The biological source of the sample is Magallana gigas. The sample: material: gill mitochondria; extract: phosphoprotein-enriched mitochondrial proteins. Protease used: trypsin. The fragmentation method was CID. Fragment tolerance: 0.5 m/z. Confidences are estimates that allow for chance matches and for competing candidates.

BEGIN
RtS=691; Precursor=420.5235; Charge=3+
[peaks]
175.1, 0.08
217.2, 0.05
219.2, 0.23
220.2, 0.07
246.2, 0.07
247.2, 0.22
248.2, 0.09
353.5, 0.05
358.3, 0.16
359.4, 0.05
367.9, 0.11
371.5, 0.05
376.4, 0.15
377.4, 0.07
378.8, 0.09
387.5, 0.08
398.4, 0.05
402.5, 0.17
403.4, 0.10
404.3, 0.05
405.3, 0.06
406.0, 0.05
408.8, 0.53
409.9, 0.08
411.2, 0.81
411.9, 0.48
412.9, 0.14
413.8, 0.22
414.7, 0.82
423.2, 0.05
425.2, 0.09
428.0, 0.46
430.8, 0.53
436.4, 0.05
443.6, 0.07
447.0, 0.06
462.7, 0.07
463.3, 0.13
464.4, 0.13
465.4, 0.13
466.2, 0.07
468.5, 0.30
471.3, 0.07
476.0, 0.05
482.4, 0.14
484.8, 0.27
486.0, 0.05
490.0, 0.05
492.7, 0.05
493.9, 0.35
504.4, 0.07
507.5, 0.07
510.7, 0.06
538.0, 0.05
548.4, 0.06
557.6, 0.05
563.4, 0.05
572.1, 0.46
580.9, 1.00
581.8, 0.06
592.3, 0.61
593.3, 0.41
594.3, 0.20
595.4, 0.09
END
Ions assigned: a2 at 246.2 | y6(2+) at 367.9 | b6(2+) at 378.8 | prec-18(3+) at 414.7 | y8(2+) at 493.9 | y4 at 504.4 | y9(2+) at 580.9
Top candidate: VC(pam)DHTEEVEK - fairly confident, 85%
PTMs: propionamide on C2 | Monoisotopic mass: 1258.5500 Da | Bonds covered: 4 of 9 | Measured neutral mass: 1258.549 Da | Order not shown by the fragments: D3-H4, T5-E6, E7-K10